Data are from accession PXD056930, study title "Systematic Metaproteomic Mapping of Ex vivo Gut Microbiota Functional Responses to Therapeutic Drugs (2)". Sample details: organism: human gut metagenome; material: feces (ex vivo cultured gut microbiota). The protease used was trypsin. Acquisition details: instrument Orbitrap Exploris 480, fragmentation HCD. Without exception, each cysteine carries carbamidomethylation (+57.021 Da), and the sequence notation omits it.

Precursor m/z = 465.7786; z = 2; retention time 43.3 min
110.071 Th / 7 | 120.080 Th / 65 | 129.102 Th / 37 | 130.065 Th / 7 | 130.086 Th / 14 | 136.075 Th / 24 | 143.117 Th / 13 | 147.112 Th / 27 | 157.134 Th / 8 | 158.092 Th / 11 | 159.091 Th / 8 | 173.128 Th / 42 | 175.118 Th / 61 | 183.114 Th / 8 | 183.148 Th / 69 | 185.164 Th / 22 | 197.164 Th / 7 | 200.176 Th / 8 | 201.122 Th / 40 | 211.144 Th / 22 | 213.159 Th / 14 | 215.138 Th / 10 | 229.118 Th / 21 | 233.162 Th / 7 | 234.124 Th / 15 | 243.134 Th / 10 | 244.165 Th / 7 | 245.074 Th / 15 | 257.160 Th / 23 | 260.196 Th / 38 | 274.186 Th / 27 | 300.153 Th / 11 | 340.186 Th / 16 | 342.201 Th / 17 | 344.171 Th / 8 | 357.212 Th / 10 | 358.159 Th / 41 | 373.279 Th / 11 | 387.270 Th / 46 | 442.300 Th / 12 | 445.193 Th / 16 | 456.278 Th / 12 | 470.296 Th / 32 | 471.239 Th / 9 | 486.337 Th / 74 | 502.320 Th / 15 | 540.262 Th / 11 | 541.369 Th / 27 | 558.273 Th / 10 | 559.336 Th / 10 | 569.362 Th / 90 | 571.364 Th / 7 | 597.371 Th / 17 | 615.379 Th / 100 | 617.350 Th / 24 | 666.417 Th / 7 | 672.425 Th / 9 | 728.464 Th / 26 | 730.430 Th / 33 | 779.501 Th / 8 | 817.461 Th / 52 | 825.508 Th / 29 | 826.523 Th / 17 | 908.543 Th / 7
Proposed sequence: LSIDELLK - confident, 98%
Mods: none; Formula: C42H75N9O14; Monoisotopic mass: 929.5433 Da; Precursor error: -0.8 ppm; Bond coverage: 7 of 7; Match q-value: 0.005; Precursor neutral mass: 929.543 Da
Peak assignments: {"y7": 817.461, "a2": 173.128, "internal IDE": 358.159, "b2": 201.122, "y2": 260.196, "y1-H2O": 129.102, "y6": 730.430, "y1": 147.112, "y5": 617.350, "internal SIDE": 445.193, "y4": 502.320, "y1-NH3": 130.086, "y3": 373.279, "b5-H2O": 540.262, "b5": 558.273, "internal IDEL": 471.239, "b2-H2O": 183.114}